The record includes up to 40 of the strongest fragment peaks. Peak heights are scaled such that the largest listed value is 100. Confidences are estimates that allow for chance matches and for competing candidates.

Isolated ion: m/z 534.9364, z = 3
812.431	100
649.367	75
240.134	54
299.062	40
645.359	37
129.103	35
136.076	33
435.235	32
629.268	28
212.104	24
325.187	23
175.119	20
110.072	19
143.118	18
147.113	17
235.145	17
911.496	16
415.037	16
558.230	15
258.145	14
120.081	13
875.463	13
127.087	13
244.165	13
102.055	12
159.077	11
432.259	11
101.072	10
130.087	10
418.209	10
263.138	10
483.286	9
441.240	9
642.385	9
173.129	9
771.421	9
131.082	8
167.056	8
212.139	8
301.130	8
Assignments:
147.11  y1 +K
432.26  y3 +WV
875.46  y7
301.13  b2 +HY
558.23  b4 +EQ
629.27  b5 +A
129.10  y1-H2O
130.09  y1-NH3
101.07  imm. Q
102.06  imm. E
110.07  imm. H
136.08  imm. Y
Suggested sequence: HYEQAVEQSVWVK
Confidence: 99%
PTMs: none
Elemental formula: C73H107N19O22
Explained intensity: 25%
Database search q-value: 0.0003
Protein's organism: Homo sapiens
Precursor neutral mass: 1601.787 Da
Probably mixed in: GTVYLTPYR (2+), giving b2 159.08, y1 175.12, b3 258.15, y3 435.24, y5 649.37, y6 812.43, y7 911.50

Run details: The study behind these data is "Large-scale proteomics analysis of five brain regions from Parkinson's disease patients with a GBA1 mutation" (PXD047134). The sample material stems from Homo sapiens. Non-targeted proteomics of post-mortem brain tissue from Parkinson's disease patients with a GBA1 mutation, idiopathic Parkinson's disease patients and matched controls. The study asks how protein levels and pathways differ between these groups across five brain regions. The proteins underwent trypsin digestion. Fragmentation by HCD; spectra measured on Q Exactive HF.